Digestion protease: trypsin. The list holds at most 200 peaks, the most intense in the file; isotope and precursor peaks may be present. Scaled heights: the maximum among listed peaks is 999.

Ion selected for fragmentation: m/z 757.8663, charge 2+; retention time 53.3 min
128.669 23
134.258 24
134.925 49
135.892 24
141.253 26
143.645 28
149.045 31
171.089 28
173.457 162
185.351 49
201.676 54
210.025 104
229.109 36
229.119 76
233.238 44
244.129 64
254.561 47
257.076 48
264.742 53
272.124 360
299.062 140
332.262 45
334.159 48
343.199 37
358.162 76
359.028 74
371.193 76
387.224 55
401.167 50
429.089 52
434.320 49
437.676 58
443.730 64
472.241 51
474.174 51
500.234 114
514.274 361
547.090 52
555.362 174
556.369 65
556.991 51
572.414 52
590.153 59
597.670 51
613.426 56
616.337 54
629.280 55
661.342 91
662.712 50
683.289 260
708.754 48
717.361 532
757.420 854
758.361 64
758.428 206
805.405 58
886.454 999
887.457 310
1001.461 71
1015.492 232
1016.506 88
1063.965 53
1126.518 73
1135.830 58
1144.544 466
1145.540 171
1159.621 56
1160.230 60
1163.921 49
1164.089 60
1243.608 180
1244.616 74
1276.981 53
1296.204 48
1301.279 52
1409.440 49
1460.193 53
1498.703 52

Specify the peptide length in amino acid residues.
13 residues long.

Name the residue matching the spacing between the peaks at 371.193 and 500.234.
Difference 129.041, in line with glutamate (E) (residue mass 129.043).

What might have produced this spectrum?
DGVVEEPQFPQNR
Reliability: confident

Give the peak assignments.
[(229.119, "int(VE)"), (244.129, "a3"), (272.124, "b3"), (343.199, "a4"), (358.162, "int(VEE)"), (371.193, "b4"), (443.730, "y7^2"), (472.241, "a5"), (500.234, "b5"), (514.274, "y4"), (629.280, "b6"), (661.342, "y5"), (886.454, "y7"), (887.457, "y7 13C"), (1001.461, "b9"), (1015.492, "y8"), (1144.544, "y9"), (1145.540, "y9 13C"), (1243.608, "y10"), (1244.616, "y10 13C")]

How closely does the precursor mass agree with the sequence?
We calculate m/z 757.8653, so the error is +1.3 ppm.

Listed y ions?
y4, y5, y7, y8, y9 and y10.

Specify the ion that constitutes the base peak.
At m/z 886.454: y7, corresponding to the last 7 residues (PQFPQNR), charge 1+.